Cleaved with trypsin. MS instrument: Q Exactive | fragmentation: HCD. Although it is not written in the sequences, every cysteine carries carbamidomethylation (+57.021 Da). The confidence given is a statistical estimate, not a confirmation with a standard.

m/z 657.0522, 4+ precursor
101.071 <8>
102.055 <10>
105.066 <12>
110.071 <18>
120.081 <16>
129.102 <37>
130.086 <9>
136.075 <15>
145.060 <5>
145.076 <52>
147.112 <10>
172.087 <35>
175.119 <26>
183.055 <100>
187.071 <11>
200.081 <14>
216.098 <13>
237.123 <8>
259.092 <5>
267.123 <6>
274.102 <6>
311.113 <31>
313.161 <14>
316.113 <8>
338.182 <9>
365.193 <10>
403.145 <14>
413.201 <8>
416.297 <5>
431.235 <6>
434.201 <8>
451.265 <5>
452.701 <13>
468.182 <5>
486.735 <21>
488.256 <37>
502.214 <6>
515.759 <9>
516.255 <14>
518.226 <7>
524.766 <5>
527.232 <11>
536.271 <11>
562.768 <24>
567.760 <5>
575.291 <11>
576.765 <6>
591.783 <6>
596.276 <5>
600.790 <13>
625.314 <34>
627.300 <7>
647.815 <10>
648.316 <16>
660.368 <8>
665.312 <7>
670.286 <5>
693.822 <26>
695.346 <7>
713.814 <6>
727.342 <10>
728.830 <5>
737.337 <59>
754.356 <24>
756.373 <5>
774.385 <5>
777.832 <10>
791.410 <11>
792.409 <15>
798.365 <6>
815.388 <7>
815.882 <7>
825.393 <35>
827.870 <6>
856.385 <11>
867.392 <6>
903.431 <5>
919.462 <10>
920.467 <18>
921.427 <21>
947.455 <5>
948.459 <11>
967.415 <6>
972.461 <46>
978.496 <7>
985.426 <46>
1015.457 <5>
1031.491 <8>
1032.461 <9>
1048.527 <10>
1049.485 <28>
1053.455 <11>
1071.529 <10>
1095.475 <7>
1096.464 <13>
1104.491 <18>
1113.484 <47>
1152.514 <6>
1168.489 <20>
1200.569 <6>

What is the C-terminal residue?
Arginine [R].

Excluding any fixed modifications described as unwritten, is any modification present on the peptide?
No, none to report.

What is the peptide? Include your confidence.
SQDHKVGDEGVSGEEVFAEHGGQAR (prob. 0.99)

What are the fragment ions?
[(101.071, "immonium Q"), (102.055, "immonium E"), (110.071, "immonium H"), (120.081, "immonium F"), (175.119, "y1"), (216.098, "b2"), (274.102, "int(SGE)"), (313.161, "y6^2"), (316.113, "int(GEE)"), (403.145, "int(SGEE)"), (413.201, "y8^2"), (431.235, "y4"), (434.201, "b8^2"), (468.182, "b4"), (486.735, "y9^2"), (488.256, "y5"), (518.226, "b10-H2O^2"), (527.232, "b10^2"), (536.271, "y10^2"), (567.760, "b11-H2O^2"), (576.765, "b11^2"), (591.783, "y11-H2O^2"), (596.276, "b5"), (600.790, "y11^2"), (625.314, "y6"), (665.312, "y12^2"), (693.822, "y13^2"), (695.346, "b6"), (728.830, "y14-NH3^2"), (737.337, "y14^2"), (754.356, "y7"), (777.832, "b15^2"), (815.388, "y16^2"), (815.882, "y16^2+i"), (825.393, "y8"), (867.392, "b8"), (972.461, "y9"), (1015.457, "y20^2"), (1053.455, "b10"), (1071.529, "y10"), (1152.514, "b11"), (1200.569, "y11")]

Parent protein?
Sarcoplasmic reticulum histidine-rich calcium-binding protein (HRC, P23327), residues 108 to 132.

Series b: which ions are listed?
b2, b4, b5, b6, b8, b10, b11 and b15.